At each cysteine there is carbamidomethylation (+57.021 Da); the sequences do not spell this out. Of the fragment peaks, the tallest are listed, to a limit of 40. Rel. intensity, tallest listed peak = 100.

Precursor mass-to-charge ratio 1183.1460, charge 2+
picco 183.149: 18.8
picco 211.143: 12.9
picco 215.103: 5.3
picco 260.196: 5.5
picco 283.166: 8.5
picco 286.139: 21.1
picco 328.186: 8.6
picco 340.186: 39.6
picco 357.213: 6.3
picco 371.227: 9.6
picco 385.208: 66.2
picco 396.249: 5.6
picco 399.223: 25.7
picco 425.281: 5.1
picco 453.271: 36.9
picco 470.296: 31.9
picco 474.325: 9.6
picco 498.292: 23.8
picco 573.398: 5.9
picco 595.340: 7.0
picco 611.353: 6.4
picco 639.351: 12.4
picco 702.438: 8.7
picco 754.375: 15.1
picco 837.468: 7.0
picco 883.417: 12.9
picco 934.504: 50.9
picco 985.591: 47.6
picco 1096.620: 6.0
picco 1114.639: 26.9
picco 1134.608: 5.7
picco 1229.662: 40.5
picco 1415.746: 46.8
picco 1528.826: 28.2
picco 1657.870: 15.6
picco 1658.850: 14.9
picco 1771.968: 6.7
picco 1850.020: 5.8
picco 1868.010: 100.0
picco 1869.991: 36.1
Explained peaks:
IP-CO internal	183.149
IP internal	211.143
b2	215.103
y2	260.196
DLG internal	286.139
b3	328.186
PLE internal	340.186
a4	357.213
b4	385.208
DLGI internal	399.223
IPLE internal	453.271
a5	470.296
y4	474.325
b5	498.292
y5	573.398
b6	595.340
PLELW internal	639.351
y6	702.438
PLELWD internal	754.375
b8	837.468
y16++	934.504
y9	985.591
y10-H2O	1096.620
y10	1114.639
y11	1229.662
y12	1415.746
y13	1528.826
y14	1657.870
y16	1868.010
Suggested sequence: VDLGIPLELWDEPSVEVTLLK
Match confidence: confident
Formula: C110H177N23O34
Matched intensity: 86%

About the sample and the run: The analysed material came from Cricetulus griseus. Experimental condition: strain: CHO-K1 (monoclonal antibody producing); material: cells; medium: SFM-II; treatment: 37 °C (no shift). Digestion enzyme: trypsin. Fragmentation by HCD; spectra measured on Orbitrap Eclipse.